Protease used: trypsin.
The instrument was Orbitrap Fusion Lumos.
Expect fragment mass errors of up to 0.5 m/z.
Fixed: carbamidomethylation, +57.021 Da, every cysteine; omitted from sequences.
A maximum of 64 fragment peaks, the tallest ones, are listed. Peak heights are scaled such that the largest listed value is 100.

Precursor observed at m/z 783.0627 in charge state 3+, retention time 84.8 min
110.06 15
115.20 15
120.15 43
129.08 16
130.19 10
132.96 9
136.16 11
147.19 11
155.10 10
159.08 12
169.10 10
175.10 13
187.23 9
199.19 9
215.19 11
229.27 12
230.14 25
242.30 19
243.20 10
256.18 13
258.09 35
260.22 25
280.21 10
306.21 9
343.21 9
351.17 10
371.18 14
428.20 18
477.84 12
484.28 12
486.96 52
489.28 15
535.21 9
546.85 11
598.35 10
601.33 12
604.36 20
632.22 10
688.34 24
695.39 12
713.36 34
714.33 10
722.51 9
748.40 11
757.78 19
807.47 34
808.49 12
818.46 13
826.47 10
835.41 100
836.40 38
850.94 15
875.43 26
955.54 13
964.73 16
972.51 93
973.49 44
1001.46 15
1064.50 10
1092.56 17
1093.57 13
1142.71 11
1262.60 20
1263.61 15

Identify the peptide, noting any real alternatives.
RLTEMGFPCIGLPGTIDNDIK (confidence 0.99)

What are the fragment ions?
b7 (835.41), y9 (972.51), y9++ (486.96), y9 isotope (973.49), immonium F (120.15), b7 isotope (836.40), y8 (875.43), y2 (260.22), b6 or b12++ (688.34), b11 (1262.60), y5 (604.36), a1 or y1-H2O (129.08), b11 isotope (1263.61), y4 (489.28), b3 (371.18), y7 (818.46), y1 (147.19), b9++ (546.85), y11 (1142.71), a9 (1064.50), a3 (343.21)

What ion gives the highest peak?
Ion: b7. m/z: 835.41. Corresponds to the first 7 residues (RLTEMGF), charge 1+.

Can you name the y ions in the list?
y1, y2, y4, y5, y7, y8, y9 and y11.

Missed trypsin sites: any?
Number missed: 1, directly after R1.